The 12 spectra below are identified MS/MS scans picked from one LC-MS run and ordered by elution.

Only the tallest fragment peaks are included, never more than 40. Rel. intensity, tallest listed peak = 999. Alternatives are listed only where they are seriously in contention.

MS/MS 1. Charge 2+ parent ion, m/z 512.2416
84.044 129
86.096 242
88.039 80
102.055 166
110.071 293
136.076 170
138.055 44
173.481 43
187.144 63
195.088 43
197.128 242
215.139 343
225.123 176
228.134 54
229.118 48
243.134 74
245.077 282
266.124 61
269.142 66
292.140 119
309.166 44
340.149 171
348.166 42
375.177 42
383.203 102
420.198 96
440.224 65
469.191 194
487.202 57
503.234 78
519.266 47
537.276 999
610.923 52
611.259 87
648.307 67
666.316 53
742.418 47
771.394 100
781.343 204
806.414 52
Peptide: ELDEPGHQV (99%)
Precursor mass error: +1.7 ppm
Peak annotations: 537.276 = y5, 215.139 = a2, 110.071 = imm H, 245.077 = int(DE), 86.096 = imm L/I, 781.343 = y7, 469.191 = b4-H2O, 225.123 = b2-H2O, 340.149 = b3-H2O, 102.055 = a1, 84.044 = imm E-H2O, 292.140 = int(PGH), 383.203 = y3, 420.198 = int(PGHQ), 88.039 = imm D, 503.234 = precursor-H2O^2, 243.134 = b2, 648.307 = y6-H2O, 269.142 = y5^2, 440.224 = y4, 266.124 = int(HQ), 487.202 = b4, 228.134 = y2-H2O, 666.316 = y6, 229.118 = y2-NH3, 195.088 = int(GH)

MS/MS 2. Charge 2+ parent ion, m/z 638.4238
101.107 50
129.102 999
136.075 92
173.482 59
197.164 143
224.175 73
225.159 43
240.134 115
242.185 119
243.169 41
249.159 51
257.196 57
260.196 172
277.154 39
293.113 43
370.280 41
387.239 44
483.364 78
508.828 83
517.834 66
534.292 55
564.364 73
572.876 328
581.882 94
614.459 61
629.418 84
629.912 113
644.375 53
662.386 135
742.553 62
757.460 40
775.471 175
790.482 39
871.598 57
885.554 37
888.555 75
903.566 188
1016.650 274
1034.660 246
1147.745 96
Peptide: KLYEKKLLKL (99%)
Precursor mass error: +0.4 ppm
Peak annotations: 572.876 = b9^2, 1016.650 = b8, 1034.660 = y8, 903.566 = b7, 260.196 = y2, 662.386 = b5, 242.185 = b2, 629.912 = precursor-NH3^2, 1147.745 = y9, 136.075 = imm Y, 629.418 = precursor-H2O^2, 508.828 = b8^2, 483.364 = int(KKLL), 224.175 = b2-H2O, 564.364 = b9-NH3^2, 517.834 = y8^2, 742.553 = y6, 614.459 = y5, 257.196 = int(KK), 871.598 = y7, 534.292 = b4, 644.375 = b5-H2O, 249.159 = int(LY-CO), 101.107 = a1, 387.239 = b3-H2O, 225.159 = b2-NH3, 293.113 = int(YE), 370.280 = int(KKL), 243.169 = y2-NH3, 277.154 = int(LY), 790.482 = b6, 885.554 = b7-H2O

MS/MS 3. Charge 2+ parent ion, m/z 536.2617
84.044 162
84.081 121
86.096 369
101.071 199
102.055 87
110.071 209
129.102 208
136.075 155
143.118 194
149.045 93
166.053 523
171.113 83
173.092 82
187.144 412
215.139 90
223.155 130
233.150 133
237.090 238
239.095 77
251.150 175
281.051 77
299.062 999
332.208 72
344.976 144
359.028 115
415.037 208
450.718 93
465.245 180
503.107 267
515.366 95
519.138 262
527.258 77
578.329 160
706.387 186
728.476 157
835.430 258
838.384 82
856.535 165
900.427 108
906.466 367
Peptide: HLVDIQEAM(+15.99) (99%)
Precursor mass error: +2.1 ppm
Peak annotations: 166.053 = y1, 86.096 = imm L/I, 906.466 = b8, 835.430 = b7, 237.090 = y2, 110.071 = imm H, 101.071 = imm Q, 706.387 = b6, 465.245 = b4, 251.150 = b2, 84.044 = imm E-H2O, 578.329 = b5, 223.155 = a2, 102.055 = imm E, 173.092 = y2-CH4SO, 527.258 = precursor-H2O^2, 332.208 = b3-H2O

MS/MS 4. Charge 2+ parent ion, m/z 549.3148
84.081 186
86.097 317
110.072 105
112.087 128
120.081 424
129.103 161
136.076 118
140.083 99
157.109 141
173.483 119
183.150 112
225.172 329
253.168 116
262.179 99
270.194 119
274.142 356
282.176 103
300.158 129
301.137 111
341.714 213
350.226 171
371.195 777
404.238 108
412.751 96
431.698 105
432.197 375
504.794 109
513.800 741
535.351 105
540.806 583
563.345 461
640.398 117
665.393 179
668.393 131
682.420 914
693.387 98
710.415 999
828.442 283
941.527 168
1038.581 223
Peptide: RLPRGFPPSA (99%)
Precursor mass error: +0.8 ppm
Peak annotations: 710.415 = b6-NH3, 371.195 = y4, 540.806 = precursor-NH3^2, 563.345 = b5-NH3, 120.081 = imm F, 274.142 = y3, 86.097 = imm L/I, 828.442 = y8, 941.527 = y9, 112.087 = imm R-NH3, 270.194 = b2, 253.168 = b2-NH3, 504.794 = b9^2, 404.238 = b7-NH3^2, 282.176 = b5-NH3^2, 412.751 = b7^2

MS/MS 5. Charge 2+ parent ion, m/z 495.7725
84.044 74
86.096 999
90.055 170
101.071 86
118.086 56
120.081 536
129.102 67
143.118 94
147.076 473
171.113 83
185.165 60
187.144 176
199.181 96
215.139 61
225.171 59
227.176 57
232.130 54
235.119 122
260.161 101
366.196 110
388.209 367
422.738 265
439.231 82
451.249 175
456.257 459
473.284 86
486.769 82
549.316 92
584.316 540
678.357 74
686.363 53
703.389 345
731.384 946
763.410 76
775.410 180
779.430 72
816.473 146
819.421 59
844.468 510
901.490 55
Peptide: RIADQFLGA (99%)
Precursor mass error: +1.0 ppm
Peak annotations: 86.096 = imm L/I, 731.384 = b6, 584.316 = b5, 120.081 = imm F, 844.468 = b7, 147.076 = y2, 456.257 = b4, 703.389 = a6, 422.738 = b7^2, 451.249 = b8^2, 90.055 = y1, 816.473 = a7, 366.196 = b6^2, 260.161 = y3, 143.118 = int(LG-CO), 101.071 = imm Q, 171.113 = int(LG), 439.231 = b4-NH3, 486.769 = precursor-H2O^2, 84.044 = imm Q-NH3, 901.490 = b8

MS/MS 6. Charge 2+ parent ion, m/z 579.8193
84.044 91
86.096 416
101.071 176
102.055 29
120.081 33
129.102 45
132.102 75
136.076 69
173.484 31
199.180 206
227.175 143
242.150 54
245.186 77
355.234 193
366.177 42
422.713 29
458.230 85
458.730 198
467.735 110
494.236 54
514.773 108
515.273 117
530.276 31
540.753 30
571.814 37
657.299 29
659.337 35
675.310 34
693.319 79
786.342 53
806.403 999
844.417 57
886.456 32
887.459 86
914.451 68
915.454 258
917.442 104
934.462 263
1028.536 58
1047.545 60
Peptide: RLMEQQGALL (90%)
Precursor mass error: +1.2 ppm
Peak annotations: 86.096 = imm L/I, 355.234 = y4-H2O, 101.071 = imm Q, 227.175 = y2-H2O, 84.044 = imm E-H2O, 245.186 = y2, 132.102 = y1, 914.451 = b8, 886.456 = a8, 530.276 = b4, 102.055 = imm E

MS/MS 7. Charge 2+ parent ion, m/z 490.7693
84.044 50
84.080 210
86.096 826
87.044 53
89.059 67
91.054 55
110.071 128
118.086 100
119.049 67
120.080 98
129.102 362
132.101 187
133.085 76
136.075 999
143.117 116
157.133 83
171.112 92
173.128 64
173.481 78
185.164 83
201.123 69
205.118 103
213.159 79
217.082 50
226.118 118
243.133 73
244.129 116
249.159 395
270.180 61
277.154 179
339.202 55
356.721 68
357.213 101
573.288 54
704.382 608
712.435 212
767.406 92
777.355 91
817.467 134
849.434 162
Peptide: YLDKISEL (85%)
Precursor mass error: +1.5 ppm
Peak annotations: 136.075 = imm Y, 86.096 = imm L/I, 704.382 = y6, 249.159 = a2, 84.080 = imm K-NH3, 132.101 = y1, 277.154 = b2, 849.434 = b7, 817.467 = y7, 244.129 = int(DK), 357.213 = int(LDK), 243.133 = y2-H2O, 201.123 = int(IS), 173.128 = int(IS-CO), 217.082 = int(SE), 84.044 = imm E-H2O

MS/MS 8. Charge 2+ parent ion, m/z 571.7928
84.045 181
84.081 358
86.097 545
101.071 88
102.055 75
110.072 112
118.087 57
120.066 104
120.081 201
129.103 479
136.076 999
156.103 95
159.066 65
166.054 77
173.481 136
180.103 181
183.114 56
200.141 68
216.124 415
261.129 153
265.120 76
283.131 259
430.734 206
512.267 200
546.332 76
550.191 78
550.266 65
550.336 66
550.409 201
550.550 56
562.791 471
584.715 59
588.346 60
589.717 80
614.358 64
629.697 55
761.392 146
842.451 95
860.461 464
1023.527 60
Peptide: LM(+15.99)LSATQVYT (90%)
Precursor mass error: +1.9 ppm
Peak annotations: 136.076 = imm Y, 86.097 = imm L/I, 562.791 = precursor-H2O^2, 860.461 = b8, 283.131 = y2, 84.045 = imm Q-NH3, 261.129 = b2, 761.392 = b7, 120.066 = y1, 842.451 = b8-H2O, 101.071 = imm Q, 265.120 = y2-H2O, 102.055 = y1-H2O, 1023.527 = b9

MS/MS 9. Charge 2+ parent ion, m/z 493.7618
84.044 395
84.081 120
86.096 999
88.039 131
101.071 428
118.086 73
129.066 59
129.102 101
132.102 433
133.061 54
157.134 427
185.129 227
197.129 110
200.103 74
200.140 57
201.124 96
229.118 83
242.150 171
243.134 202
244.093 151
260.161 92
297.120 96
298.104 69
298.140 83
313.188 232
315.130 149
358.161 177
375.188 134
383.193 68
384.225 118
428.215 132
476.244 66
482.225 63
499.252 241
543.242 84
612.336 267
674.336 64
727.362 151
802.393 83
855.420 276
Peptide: ALQADIDQL (99%)
Precursor mass error: +1.0 ppm
Peak annotations: 86.096 = imm L/I, 132.102 = y1, 101.071 = imm Q, 157.134 = a2, 84.044 = imm Q-NH3, 855.420 = b8, 612.336 = b6, 499.252 = b5, 313.188 = b3, 185.129 = b2, 243.134 = y2-NH3, 358.161 = y3-NH3, 242.150 = y2-H2O, 727.362 = b7, 244.093 = int(DQ), 315.130 = int(QAD), 375.188 = y3, 428.215 = int(LQAD), 88.039 = imm D, 384.225 = b4, 201.124 = int(DI-CO), 260.161 = y2, 802.393 = y7, 229.118 = int(DI), 200.103 = int(QA), 674.336 = y6, 482.225 = b5-NH3

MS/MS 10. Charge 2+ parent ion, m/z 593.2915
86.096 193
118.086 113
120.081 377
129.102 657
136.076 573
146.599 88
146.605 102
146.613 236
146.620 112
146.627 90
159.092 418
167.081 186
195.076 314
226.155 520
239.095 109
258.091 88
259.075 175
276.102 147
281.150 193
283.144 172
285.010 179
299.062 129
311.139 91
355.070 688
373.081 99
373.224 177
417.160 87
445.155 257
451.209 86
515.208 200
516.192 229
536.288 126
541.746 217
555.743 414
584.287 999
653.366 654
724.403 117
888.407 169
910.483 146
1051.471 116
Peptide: QM(+15.99)WAPKFYV (99%)
Precursor mass error: -0.3 ppm
Peak annotations: 584.287 = precursor-H2O^2, 653.366 = y5, 136.076 = imm Y, 226.155 = int(PK), 159.092 = imm W, 120.081 = imm F, 445.155 = b3-NH3, 516.192 = b4-NH3, 515.208 = b4-H2O, 281.150 = y2, 373.224 = int(PKF), 259.075 = b2-NH3, 283.144 = int(FY-CO), 888.407 = b7-NH3, 276.102 = b2, 910.483 = y7, 536.288 = int(PKFY), 724.403 = y6, 1051.471 = b8-NH3, 118.086 = y1, 311.139 = int(FY), 258.091 = b2-H2O

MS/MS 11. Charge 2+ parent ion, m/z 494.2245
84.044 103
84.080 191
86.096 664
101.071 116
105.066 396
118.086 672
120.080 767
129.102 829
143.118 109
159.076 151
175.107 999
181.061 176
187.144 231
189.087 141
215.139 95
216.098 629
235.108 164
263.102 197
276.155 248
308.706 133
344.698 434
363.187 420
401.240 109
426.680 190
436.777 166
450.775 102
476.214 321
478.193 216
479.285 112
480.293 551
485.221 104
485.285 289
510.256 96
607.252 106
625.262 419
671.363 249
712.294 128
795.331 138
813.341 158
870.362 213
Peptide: SQFDFSTGV (99%)
Precursor mass error: -0.1 ppm
Peak annotations: 175.107 = y2, 120.080 = imm F, 118.086 = y1, 216.098 = b2, 363.187 = y4, 625.262 = b5, 276.155 = y3, 478.193 = b4, 870.362 = b8, 263.102 = int(FD), 235.108 = int(FS), 813.341 = b7, 159.076 = int(TG), 189.087 = int(ST), 795.331 = b7-H2O, 712.294 = b6, 101.071 = imm Q, 607.252 = b5-H2O, 485.221 = precursor-H2O^2, 84.044 = imm Q-NH3, 510.256 = y5

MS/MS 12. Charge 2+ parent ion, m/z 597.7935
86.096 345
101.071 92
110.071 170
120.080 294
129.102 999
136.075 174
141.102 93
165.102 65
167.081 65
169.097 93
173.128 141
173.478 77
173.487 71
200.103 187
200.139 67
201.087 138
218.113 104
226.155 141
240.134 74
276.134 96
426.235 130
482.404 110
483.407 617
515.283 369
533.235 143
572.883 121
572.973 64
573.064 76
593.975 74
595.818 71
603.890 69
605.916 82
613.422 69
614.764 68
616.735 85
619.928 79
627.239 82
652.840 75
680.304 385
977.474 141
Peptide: FQQEFPSLQA (90%)
Precursor mass error: +0.6 ppm
Peak annotations: 680.304 = b5, 515.283 = y5, 86.096 = imm L/I, 120.080 = imm F, 200.103 = y2-H2O, 533.235 = b4, 977.474 = b8, 201.087 = y2-NH3, 426.235 = int(PSLQ), 218.113 = y2, 276.134 = b2, 101.071 = imm Q

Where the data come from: In terms of species, the sample is from Homo sapiens. Experimental condition: run type: fraction series; strain: SK-N-MC expressing HLA-A*02:01; material: cells; health: Ewing sarcoma; treatment: interferon gamma; dose: 100 IU/mL; time: 24 h; extract: HLA class I peptides (bb7.2 immunoprecipitation); fraction: 10. The peptides were analyzed without enzymatic digestion. Instrument: Orbitrap Fusion (fragmentation by HCD).